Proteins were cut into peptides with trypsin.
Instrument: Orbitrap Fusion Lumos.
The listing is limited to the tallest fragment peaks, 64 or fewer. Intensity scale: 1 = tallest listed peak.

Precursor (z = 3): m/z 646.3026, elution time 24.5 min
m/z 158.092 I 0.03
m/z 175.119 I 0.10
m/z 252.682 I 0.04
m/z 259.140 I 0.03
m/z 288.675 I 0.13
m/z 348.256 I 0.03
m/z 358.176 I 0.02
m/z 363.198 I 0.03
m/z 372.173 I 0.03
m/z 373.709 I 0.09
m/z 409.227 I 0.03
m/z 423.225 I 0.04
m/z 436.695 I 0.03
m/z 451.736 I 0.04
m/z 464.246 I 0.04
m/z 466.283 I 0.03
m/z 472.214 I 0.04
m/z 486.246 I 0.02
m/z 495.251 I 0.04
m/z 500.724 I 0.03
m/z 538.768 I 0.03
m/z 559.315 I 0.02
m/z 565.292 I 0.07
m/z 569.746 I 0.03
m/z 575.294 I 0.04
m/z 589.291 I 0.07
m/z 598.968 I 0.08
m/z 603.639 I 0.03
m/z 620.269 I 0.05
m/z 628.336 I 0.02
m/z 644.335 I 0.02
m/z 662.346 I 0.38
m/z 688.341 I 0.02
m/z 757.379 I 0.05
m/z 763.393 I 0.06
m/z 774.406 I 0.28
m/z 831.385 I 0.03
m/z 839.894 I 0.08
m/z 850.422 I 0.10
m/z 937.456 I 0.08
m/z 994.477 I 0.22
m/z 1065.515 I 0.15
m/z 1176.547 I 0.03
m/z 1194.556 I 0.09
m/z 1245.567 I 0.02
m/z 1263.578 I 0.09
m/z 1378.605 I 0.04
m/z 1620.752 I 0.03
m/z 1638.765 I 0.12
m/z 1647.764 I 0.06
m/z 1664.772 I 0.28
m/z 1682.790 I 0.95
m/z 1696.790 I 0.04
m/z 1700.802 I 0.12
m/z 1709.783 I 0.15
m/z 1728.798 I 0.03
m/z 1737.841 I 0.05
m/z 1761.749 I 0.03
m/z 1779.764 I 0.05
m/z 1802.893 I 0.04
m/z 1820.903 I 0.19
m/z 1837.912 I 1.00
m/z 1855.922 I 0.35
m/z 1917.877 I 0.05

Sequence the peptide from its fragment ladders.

In neutral form, the 3+ precursor at m/z 646.3026 has a mass of 1935.886 Da.

y-ion ladder, read starting at the C-terminus, from H2O plus a proton (19.018):
y1 175.119: +156.101 = R
y3 363.198: +188.079 = a gap (could be G + M, or S + T, in either order)
y4 464.246: +101.048 = T
y5 565.292: +101.046 = T
y6 662.346: +97.054 = P
y7 763.393: +101.047 = T
y8 850.422: +87.029 = S
y9 937.456: +87.034 = S
y10 994.477: +57.021 = G
y11 1065.515: +71.038 = A
y12 1194.556: +129.041 = E
Step from the last y ion to MH+: 742.34 = an unread stretch

That gives <742.34>EAGSSTPTT<188.079>R; these steps do not settle the rest.

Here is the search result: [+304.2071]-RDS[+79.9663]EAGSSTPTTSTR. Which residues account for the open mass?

Gap 742.34 -> [+304.2071]-RDS[+79.9663] (742.334)
Gap 188.079 -> ST (188.080)
Its calculated mass is 1935.886 Da, and the precursor gives 1935.886.

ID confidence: 99%
Assignments:
175.119	y1
363.198	y3
464.246	y4
565.292	y5
662.346	y6
763.393	y7
850.422	y8
937.456	y9
994.477	y10
1065.515	y11
1194.556	y12
288.675	b2(2+)
372.173	b3(2+)
436.695	b4(2+)
472.214	b5(2+)
500.724	b6(2+)
158.092	y1-NH3
259.140	y2-NH3
644.335	y6-H2O
1176.547	y12-H2O
1263.578	y13-H3PO4
1378.605	y14-H3PO4
559.315	b2-NH3
774.406	b4-H3PO4
423.225	b5-H3PO4(2+)
451.736	b6-H3PO4(2+)
495.251	b7-H3PO4(2+)
538.768	b8-H3PO4(2+)
589.291	b9-H3PO4(2+)
688.341	b11-H3PO4(2+)